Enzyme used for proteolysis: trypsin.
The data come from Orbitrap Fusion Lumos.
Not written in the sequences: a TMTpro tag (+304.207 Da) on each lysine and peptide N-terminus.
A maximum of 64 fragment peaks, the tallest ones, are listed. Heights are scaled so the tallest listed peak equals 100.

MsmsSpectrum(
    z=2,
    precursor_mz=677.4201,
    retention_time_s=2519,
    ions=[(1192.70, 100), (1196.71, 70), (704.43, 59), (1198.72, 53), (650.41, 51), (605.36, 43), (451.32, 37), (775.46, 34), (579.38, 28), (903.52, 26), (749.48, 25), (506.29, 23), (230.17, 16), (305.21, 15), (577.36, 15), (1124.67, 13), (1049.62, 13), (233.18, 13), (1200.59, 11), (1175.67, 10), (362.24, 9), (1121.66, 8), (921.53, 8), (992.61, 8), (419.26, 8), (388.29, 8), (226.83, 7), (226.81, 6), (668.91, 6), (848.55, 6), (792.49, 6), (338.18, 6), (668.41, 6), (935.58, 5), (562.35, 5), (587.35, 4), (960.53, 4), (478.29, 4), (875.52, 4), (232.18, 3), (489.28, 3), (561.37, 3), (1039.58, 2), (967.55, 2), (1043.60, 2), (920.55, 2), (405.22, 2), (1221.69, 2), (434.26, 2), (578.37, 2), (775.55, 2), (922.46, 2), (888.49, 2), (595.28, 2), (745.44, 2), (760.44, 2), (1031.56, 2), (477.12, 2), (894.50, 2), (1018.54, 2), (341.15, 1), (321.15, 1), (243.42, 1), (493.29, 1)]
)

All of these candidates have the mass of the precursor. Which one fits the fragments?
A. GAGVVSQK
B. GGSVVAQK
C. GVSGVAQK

B, namely GGSVVAQK. b and y ions with a match: 6 for A, 14 for B and 10 for C.

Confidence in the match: 99%
Interpreted peaks:
ion	m/z
b5	704.43
y3	650.41
b4	605.36
y1	451.32
b6	775.46
y2	579.38
b7	903.52
y4	749.48
b3	506.29
tag ion	305.21
a4	577.36
b1	362.24
y7	992.61
b2	419.26
precursor-NH3++	668.91
y5	848.55
precursor-H2O++	668.41
y6	935.58
y2-NH3	562.35
b4-H2O	587.35
a3	478.29
a7	875.52
y2-H2O	561.37